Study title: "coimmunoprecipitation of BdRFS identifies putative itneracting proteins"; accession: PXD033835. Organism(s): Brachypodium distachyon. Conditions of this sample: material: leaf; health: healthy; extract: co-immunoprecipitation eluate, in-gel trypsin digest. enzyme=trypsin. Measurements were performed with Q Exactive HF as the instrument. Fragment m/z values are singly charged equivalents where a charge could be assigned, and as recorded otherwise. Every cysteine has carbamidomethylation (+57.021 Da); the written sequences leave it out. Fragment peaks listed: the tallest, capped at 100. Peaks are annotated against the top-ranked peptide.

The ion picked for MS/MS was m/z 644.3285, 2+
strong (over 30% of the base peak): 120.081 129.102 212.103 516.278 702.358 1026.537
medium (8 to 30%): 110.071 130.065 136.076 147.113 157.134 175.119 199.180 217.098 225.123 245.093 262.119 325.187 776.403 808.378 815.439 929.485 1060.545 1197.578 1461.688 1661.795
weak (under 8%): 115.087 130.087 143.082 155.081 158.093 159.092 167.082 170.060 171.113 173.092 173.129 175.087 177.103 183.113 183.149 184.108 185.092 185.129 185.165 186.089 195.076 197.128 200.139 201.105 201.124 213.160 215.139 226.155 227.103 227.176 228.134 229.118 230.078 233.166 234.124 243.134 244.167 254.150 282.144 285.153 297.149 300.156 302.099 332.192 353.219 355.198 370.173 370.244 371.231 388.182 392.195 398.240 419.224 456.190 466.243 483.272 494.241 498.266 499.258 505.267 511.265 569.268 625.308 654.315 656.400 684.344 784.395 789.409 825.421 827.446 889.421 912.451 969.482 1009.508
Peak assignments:
120.081 imm F
129.102 y(1)-H2O
130.087 y(1)-NH3
147.113 y(1)
158.093 int. GQ-CO
159.092 imm W
167.082 int. PS-H2O
184.108 int. NP-CO
185.092 int. PS
186.089 int. GQ
200.139 int. NL-CO
212.103 int. NP
228.134 int. NL
234.124 a(2)
245.093 b(2)-NH3
262.119 b(2)
325.187 int. PNL
332.192 y(3)
370.173 int. PSGQ
419.224 y(4)
456.190 b(4)-NH3
498.266 y(5)-H2O
511.265 int. PNLW
516.278 y(5)
569.268 b(5)-NH3
684.344 y(6)-H2O
702.358 y(6)
815.439 y(7)
912.451 y(8)-NH3
929.485 y(8)
1009.508 y(9)-NH3
1026.537 y(9)
Leading candidate: FNPNLWPSGQK
How sure: high
PTMs: none | Precursor error: +1.3 ppm | Cleavages seen: 8 of 10 | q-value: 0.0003 | Species: Brachypodium distachyon | Measured neutral mass: 1286.642 Da